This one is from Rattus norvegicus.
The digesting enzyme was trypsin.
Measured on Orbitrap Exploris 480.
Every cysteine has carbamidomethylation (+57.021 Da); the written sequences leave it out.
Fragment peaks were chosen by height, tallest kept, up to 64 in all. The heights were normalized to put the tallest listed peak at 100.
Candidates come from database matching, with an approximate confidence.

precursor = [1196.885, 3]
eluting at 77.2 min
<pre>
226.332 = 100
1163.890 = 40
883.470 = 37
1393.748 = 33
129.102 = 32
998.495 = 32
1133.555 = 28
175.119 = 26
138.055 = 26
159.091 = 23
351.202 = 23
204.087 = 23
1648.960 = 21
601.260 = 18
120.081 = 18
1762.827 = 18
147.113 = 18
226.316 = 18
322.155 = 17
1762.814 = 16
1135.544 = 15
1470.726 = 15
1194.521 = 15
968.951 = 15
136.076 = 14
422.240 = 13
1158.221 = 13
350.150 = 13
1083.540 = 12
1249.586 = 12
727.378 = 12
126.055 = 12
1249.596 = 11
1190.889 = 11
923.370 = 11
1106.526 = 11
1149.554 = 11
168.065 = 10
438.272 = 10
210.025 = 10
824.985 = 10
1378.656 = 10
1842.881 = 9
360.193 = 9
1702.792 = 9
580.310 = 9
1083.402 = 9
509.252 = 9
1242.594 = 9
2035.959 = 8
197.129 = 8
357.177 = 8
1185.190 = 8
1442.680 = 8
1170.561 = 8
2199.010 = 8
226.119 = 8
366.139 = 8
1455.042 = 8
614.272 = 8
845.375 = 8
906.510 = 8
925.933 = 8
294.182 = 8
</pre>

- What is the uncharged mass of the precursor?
  The neutral mass is 3587.633 Da, from (m/z − 1.00728) × 3.

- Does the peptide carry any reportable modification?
  Yes, specifically deamidation on N23.

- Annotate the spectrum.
  - y1, 147.113
- y2, 294.182
- y3, 351.202
- y4, 422.240
- y6, 580.310
- y7, 727.378
- y9, 883.470
- y10, 998.495
- y11, 1135.544
- y12, 1249.596
- y16, 1762.814
- y18++, 968.951
- y19, 2035.959
- y20, 2199.010
- y21++, 1149.554
- b2, 350.150
- b10, 1194.521
- y1-H2O, 129.102
- a2, 322.155
- precursor-H2O+++, 1190.889
- internal PVY, 360.193
- F immonium, 120.081
- Y immonium, 136.076
- W immonium, 159.091

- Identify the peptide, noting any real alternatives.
  WYNGTDNKNTPVYVSSPTWENHN(deam)GVFSAAGFK
Confidence: 99%
Alternatives: -

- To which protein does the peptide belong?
  Aspartate aminotransferase, cytoplasmic (Got1, P13221), residues 123 to 154.